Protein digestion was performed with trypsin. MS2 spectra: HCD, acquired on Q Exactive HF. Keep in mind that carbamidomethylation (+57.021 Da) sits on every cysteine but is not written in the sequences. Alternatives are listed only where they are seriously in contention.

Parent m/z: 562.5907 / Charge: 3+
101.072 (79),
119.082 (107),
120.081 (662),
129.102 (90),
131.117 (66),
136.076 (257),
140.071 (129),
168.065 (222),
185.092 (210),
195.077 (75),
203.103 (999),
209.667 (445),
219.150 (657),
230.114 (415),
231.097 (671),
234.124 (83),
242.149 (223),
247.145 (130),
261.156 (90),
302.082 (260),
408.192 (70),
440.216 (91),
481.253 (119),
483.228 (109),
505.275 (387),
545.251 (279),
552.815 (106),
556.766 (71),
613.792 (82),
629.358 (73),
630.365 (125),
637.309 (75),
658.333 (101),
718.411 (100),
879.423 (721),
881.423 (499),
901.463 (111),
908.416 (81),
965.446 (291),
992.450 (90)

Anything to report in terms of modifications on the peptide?
Yes, this peptide has oxidation on M12.

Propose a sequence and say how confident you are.
TETQNFGSYLHM(ox)GGK
Probability: 99%
Not ruled out: none

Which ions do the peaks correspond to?
101.072 -> Imm-Q, 120.081 -> Imm-F, 129.102 -> y1-H2O, 136.076 -> Imm-Y, 203.103 -> a2, 231.097 -> b2, 261.156 -> y3, 408.192 -> y4, 481.253 -> y5-CH4SO, 483.228 -> y9^2+, 545.251 -> y5, 556.766 -> y10^2+, 613.792 -> y11^2+, 658.333 -> y6, 965.446 -> y9

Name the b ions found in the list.
b2.

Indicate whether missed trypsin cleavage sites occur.
No, none.

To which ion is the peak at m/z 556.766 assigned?
m/z 556.766 corresponds to y10^2+, i.e. the last 10 residues (FGSYLHMGGK), charge 2+.